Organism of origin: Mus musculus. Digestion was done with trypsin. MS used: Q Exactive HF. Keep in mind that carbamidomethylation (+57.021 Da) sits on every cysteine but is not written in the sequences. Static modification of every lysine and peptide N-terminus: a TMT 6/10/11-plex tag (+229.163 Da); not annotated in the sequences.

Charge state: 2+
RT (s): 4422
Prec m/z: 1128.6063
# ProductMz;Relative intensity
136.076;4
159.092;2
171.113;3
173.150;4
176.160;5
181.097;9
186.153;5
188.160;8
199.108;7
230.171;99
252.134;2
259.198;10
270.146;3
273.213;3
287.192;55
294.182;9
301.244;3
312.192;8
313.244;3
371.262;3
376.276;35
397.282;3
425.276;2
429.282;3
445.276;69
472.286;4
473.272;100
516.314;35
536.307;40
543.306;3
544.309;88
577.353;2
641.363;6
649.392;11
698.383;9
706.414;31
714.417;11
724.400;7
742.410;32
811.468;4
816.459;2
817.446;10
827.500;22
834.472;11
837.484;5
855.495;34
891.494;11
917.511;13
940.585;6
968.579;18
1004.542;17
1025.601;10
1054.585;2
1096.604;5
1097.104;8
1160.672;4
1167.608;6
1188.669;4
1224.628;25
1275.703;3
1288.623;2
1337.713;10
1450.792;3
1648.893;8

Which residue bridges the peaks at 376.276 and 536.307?
gap=160.031; residue=cysteine (C) with carbamidomethylation; residue mass=160.031

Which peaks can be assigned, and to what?
| m/z | ion |
|---|---|
| 136.076 | Y immonium |
| 159.092 | W immonium |
| 171.113 | internal-IG |
| 181.097 | internal-PT-H2O |
| 199.108 | internal-PT |
| 230.171 | cleaved tag |
| 252.134 | internal-APT-H2O |
| 259.198 | a1 |
| 270.146 | internal-APT |
| 287.192 | b1 |
| 294.182 | internal-PTL-H2O |
| 312.192 | internal-PTL |
| 376.276 | y1 |
| 425.276 | internal-PTLI |
| 445.276 | a2 |
| 473.272 | b2 |
| 516.314 | a3 |
| 536.307 | y2 |
| 544.309 | b3 |
| 641.363 | b4 |
| 649.392 | y3 |
| 706.414 | y4 |
| 714.417 | a5 |
| 724.400 | b5-H2O |
| 742.410 | b5 |
| 817.446 | y5-NH3 |
| 827.500 | a6 |
| 834.472 | y5 |
| 837.484 | b6-H2O |
| 855.495 | b6 |
| 917.511 | y6-CH4SO |
| 940.585 | a7 |
| 968.579 | b7 |
| 1004.542 | y7-CH4SO |
| 1025.601 | b8 |
| 1096.604 | p-CH4SO++ |
| 1097.104 | p-CH4SO++ 13C |
| 1160.672 | a9 |
| 1167.608 | y8-CH4SO |
| 1188.669 | b9 |
| 1224.628 | y9-CH4SO |
| 1275.703 | b10 |
| 1288.623 | y9 |
| 1337.713 | y10-CH4SO |
| 1450.792 | y11-CH4SO |
| 1648.893 | y13-CH4SO |

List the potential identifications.
GWAPTLIGYSM[Oxidation]QGLCK [very strong, 99%]

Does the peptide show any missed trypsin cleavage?
There are none.

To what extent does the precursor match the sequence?
The expected m/z is 1128.5997, making the error +5.9 ppm.

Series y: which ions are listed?
y1, y2, y3, y4, y5 and y9.